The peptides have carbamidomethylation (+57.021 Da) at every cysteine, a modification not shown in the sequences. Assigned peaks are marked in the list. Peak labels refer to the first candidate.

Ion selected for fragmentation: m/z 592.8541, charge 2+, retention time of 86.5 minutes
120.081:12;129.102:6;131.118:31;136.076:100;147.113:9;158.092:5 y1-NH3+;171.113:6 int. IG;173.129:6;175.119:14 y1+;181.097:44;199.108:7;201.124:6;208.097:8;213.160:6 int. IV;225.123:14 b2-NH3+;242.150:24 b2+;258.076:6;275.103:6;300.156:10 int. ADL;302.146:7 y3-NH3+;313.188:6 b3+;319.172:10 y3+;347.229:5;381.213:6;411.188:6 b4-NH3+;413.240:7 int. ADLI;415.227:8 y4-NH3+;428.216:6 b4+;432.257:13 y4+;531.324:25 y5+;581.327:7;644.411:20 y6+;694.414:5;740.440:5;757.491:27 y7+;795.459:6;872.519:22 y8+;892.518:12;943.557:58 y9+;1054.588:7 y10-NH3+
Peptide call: IQADLIVIGSR (confident, 99%)
Modifications: none | Error: +1.0 ppm | Explained intensity: 51% | Bonds covered: 8 of 10 | Neutral mass: 1183.694 Da
Apparently also in the isolation window: YQPTISFSIK (2+), giving 147.113 [y1+]; 347.229 [y3+]; 581.327 [y5+]; 694.414 [y6+]; 795.459 [y7+]; 892.518 [y8+]

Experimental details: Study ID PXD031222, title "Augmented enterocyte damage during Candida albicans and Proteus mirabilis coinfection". Species in the dataset: Candida albicans and Proteus mirabilis HI4320. Conditions of this sample: strain: HI4320; medium: KBM cell culture medium; treatment: none (unconditioned medium); time: 5 h. Proteolytic enzyme: trypsin. Mass spectrometer used: Q Exactive HF.